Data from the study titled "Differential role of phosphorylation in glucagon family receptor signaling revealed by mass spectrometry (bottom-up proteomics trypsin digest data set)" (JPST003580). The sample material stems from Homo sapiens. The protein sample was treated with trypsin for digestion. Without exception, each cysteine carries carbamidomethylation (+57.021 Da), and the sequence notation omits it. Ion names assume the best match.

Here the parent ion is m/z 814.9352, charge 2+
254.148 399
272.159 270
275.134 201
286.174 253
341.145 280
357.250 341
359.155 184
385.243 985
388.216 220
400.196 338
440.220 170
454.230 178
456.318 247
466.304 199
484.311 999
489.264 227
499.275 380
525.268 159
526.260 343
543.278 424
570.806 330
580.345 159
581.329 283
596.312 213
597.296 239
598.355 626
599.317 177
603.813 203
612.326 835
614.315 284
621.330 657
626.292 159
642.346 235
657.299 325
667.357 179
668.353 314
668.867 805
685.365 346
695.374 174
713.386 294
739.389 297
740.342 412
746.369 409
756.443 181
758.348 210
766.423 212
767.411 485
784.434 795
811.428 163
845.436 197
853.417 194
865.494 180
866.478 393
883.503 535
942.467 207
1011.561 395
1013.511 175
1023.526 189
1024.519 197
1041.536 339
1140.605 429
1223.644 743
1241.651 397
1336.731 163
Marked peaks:
275.13	y3+ +AAN
388.22	y4+ +L
489.26	y5+ +T
746.37	y7+ +QQ(+0.98)
845.44	y8+ +V
272.16	b3+ +VTA
385.24	b4+ +L
484.31	b5+ +V
598.36	b6+ +N
784.43	b7+ +W
883.50	b8+ +V
1011.56	b9+ +Q
1140.61	b10+ +Q(+0.98)
1241.65	b11+ +T
1013.51	y9-H2O+
254.15	b3-H2O+
466.30	b5-H2O+
580.35	b6-H2O+
581.33	b6-NH3+
766.42	b7-H2O+
767.41	b7-NH3+
865.49	b8-H2O+
866.48	b8-NH3+
1223.64	b11-H2O+
1336.73	b12-H2O+
357.25	a4+
456.32	a5+
756.44	a7+
286.17	int. TAL
341.15	int. QQ(+0.98)T-H2O
359.16	int. QQ(+0.98)T
400.20	int. VNW
Proposed sequence: VTALVNWVQQ(+0.98)TLAAN
Assignment confidence: 0.80
Alternative assignments: VTALVNWVQ(+0.98)QTLAAN (confidence 0.20)
These differ only in where the modification sits.
Species: Bos taurus
Neutral mass: 1627.856 Da